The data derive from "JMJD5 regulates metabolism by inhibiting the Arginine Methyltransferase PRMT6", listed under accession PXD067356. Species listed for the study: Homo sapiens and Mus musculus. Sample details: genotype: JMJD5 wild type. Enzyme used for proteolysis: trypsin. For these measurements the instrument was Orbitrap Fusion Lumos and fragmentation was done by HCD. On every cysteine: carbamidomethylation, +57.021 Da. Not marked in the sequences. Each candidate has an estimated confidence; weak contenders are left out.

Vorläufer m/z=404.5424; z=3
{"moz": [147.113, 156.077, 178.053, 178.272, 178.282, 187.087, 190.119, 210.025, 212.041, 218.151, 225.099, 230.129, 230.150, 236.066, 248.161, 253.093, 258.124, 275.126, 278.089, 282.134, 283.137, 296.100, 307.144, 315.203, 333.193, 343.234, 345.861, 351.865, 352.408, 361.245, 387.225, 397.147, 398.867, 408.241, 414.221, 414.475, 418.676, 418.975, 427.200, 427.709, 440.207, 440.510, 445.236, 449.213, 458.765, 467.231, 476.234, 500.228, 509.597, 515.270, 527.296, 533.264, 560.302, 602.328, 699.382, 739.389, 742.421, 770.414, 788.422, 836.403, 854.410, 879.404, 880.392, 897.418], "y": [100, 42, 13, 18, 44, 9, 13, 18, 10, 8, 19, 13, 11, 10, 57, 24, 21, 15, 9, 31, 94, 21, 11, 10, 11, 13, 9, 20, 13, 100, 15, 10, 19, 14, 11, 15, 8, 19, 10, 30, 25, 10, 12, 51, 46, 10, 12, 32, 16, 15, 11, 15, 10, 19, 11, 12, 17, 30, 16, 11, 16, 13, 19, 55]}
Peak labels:
y(1) +K	147.113
y(2) +A	218.151
y(3) +P	315.203
y(6) +STG	560.302
y(8)²⁺ +VR	408.241
y(9)²⁺ +T	458.765
y(10)²⁺ +H	527.296
y(10)³⁺	351.865
b(2) +(+43.01)-DH	296.100
b(3) +T	397.147
b(8)	897.418
b(8)²⁺	449.213
y(7)-NH3	699.382
b(2)-H2O	278.089
b(8)-H2O	879.404
b(8)-NH3	880.392
b(8)-H2O²⁺	440.207
precursor-NH3³⁺	398.867
Candidate sequences:
1. (+43.01)-DHTVRSTGPAK (prob. 80%)
2. anything else (prob. 20%)